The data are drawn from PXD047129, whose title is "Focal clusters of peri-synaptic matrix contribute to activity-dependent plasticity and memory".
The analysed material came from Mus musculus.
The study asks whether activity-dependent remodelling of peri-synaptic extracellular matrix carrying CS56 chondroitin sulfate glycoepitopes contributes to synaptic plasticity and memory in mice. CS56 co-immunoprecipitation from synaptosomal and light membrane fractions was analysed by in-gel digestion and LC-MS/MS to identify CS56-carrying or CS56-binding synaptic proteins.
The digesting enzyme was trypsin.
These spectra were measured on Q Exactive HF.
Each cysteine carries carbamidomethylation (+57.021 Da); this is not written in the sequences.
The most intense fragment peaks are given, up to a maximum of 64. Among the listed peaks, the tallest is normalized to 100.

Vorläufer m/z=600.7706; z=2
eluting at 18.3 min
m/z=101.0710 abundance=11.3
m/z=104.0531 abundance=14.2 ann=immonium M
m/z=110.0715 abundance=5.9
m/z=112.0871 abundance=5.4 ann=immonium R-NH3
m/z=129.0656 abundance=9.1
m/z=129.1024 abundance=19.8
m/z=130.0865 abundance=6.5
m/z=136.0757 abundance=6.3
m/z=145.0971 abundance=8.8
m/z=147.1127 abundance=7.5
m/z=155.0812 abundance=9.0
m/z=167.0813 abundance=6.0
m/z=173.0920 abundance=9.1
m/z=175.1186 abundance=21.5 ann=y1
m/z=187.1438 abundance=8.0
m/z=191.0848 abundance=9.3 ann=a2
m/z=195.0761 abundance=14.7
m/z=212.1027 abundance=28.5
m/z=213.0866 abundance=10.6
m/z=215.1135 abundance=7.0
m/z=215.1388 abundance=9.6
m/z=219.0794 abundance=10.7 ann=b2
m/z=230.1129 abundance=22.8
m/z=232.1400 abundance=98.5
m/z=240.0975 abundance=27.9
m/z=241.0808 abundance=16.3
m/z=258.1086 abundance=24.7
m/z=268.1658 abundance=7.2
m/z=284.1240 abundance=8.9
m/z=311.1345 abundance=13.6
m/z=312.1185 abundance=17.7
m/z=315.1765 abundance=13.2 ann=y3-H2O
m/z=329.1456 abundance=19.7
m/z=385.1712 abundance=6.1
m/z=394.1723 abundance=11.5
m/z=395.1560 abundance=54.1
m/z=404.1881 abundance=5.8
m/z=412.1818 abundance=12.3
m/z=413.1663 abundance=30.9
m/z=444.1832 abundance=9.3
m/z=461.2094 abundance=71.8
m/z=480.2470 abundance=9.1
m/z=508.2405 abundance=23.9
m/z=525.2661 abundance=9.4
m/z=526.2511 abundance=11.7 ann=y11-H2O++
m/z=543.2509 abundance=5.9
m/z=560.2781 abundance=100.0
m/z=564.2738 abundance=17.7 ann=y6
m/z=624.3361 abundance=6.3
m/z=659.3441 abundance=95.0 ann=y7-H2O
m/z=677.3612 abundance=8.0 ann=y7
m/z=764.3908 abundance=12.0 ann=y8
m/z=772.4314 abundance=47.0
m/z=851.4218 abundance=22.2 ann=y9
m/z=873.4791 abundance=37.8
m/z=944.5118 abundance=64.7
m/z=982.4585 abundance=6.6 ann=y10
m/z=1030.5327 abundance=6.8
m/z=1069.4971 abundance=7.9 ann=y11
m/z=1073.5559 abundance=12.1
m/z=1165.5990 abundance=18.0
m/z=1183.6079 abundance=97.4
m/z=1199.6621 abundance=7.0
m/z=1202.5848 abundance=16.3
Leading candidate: MSMSSISSGSAR
Confidence in the match: 0.99
PTMs: none
Elemental formula: C45H81N15O19S2
Precursor mass error: -0.7 ppm
Explained intensity: 19%
Backbone bonds with an ion: 7 of 11
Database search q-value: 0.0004
From protein: Serine/threonine-protein kinase 32C (Stk32c, Q8QZV4)
Position in protein: 68-79
Species: Mus musculus
Order not shown by the fragments: S7-A11
Probably co-isolated: QEATLVVGGDGR (2+), giving y2 232.14, b2 258.11, b3 329.15, y4 404.19, y5 461.21, y6 560.28, y8 772.43, y9 873.48, y10 944.51, y11 1073.56